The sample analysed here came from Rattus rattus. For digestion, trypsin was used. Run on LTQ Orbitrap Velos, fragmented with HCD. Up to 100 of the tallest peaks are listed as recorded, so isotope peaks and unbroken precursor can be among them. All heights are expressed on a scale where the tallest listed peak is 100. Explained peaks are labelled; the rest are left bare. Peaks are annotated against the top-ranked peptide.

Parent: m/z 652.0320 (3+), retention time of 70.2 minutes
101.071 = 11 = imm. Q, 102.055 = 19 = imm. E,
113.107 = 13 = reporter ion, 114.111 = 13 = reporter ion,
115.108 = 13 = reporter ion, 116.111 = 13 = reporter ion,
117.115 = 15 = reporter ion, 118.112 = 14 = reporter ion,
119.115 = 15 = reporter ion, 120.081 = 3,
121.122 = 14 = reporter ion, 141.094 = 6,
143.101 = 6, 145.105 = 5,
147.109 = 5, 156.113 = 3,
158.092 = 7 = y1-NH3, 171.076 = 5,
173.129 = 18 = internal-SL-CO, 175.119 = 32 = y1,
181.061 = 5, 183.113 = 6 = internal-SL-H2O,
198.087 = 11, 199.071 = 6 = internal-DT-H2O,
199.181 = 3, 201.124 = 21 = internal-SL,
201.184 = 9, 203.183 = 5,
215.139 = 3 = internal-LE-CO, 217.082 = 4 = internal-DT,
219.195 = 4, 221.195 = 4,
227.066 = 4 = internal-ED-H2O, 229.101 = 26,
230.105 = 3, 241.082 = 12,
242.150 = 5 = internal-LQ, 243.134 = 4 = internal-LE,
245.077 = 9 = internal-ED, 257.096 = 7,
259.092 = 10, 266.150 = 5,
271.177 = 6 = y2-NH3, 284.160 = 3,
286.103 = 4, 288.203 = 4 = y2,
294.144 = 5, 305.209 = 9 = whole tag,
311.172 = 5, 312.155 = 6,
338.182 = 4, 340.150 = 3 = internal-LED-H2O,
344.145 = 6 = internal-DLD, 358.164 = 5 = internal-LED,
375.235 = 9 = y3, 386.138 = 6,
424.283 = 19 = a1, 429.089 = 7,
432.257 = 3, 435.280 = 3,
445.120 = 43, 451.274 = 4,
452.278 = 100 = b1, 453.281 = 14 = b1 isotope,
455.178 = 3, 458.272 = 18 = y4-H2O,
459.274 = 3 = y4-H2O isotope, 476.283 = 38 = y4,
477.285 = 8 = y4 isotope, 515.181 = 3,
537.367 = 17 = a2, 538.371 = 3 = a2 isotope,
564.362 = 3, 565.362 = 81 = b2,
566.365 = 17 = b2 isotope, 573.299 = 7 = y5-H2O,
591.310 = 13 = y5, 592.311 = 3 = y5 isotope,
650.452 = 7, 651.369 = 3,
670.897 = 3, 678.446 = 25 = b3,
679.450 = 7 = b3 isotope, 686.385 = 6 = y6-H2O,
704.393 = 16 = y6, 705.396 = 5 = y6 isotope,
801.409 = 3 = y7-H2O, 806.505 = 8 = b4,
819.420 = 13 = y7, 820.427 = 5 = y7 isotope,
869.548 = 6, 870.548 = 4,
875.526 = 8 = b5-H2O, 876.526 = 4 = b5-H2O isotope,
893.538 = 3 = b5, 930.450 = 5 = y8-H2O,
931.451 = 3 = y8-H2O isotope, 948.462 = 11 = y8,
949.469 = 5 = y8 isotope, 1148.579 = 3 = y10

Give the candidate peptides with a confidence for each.
[iTRAQ8plex]-FLLQSLEDLDTSLR [high]

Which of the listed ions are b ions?
b1, b2, b3, b4 and b5.

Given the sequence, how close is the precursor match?
m/z calculated: 652.0315. Resulting error: +0.8 ppm.